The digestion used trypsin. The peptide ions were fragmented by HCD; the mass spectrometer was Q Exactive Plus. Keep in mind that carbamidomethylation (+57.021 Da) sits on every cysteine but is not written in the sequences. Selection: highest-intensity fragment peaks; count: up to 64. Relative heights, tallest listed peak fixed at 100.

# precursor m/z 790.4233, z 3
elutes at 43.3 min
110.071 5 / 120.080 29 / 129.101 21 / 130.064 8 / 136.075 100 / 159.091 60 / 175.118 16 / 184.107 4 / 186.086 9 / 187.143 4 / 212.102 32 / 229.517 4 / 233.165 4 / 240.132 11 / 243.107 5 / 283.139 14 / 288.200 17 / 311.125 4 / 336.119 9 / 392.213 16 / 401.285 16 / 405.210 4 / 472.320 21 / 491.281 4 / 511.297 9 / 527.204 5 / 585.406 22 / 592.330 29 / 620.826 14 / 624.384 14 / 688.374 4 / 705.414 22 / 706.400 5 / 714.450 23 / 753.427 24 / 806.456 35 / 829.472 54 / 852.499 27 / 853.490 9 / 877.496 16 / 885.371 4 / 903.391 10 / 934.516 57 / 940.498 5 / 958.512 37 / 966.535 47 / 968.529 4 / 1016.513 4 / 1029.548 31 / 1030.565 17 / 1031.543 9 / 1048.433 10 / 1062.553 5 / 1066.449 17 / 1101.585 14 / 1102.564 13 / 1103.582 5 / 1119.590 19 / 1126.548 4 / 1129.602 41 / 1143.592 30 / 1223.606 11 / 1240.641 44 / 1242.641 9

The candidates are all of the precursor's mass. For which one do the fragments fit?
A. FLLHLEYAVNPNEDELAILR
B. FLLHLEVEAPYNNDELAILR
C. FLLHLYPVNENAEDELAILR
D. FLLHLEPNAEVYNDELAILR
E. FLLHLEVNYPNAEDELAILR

E. Ion types: b and y; matched: 11 for A, 12 for B, 12 for C, 10 for D and 18 for E.

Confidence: secure
Annotated peaks: 136.075 (imm Y), 829.472 (y7), 966.535 (b8), 1240.641 (y11), 1129.602 (b9), 958.512 (y8), 212.102 (int. PN), 1029.548 (y9), 1143.592 (y10), 120.080 (imm F), 852.499 (b7), 753.427 (b6), 714.450 (y6), 585.406 (y5), 472.320 (y4), 288.200 (y2), 175.118 (y1), 401.285 (y3), 624.384 (b5), 283.139 (int. PNA), 620.826 (y11^2+), 1223.606 (y11-17), 511.297 (b4), 186.086 (int. NA), 527.204 (int. PNAED), 110.071 (imm H), 940.498 (y8-18), 233.165 (a2), 184.107 (int. PN-28)